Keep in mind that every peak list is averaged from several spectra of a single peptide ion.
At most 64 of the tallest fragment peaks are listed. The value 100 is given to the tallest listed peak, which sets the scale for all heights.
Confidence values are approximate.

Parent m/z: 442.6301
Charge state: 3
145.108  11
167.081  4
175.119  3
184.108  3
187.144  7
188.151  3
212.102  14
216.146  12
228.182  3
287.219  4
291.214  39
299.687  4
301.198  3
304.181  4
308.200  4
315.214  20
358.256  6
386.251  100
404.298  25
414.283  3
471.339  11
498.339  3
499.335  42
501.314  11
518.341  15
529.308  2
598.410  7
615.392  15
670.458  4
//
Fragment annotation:
mz,ion
291.214,y1
404.298,y2
518.341,y3
615.392,y4
308.200,y4 2+
216.146,b1
315.214,b2
386.251,b3
499.335,b4
501.314,y3-NH3
299.687,y4-NH3 2+
188.151,a1
287.219,a2
358.256,a3
471.339,a4
184.108,int. PN-CO
212.102,int. PN
145.108,intact tag
ID: [iTRAQ4plex]-AVALVLPNLK[iTRAQ4plex]
Confidence: 99%
PTMs: an iTRAQ 4-plex tag on the N-terminus and an iTRAQ 4-plex tag on K10
Theoretical neutral mass: 1324.8686 Da

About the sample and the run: Species of origin: Arabidopsis thaliana. Dissociation method: HCD.